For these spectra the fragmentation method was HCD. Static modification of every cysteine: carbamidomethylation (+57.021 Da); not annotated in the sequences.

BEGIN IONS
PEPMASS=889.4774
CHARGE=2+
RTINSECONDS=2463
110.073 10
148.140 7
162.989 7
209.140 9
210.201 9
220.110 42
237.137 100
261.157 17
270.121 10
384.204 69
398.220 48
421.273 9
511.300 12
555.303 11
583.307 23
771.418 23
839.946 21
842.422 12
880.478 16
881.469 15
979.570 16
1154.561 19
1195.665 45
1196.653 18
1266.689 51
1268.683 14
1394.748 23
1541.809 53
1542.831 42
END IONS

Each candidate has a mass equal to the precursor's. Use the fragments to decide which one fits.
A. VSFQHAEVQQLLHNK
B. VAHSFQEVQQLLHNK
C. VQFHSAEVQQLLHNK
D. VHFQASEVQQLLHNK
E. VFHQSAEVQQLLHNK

(D)
Ion matches (b and y): 6 for A, 6 for B, 7 for C, 14 for D and 9 for E.

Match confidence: very strong
Explained peaks:
261.157: y2
398.220: y3
511.300: y4
979.570: y8
1195.665: y10
1266.689: y11
1394.748: y12
1541.809: y13
771.418: y13 2+
839.946: y14 2+
237.137: b2
384.204: b3
583.307: b5
1154.561: b10
209.140: a2
880.478: prec-H2O 2+
110.073: Imm-H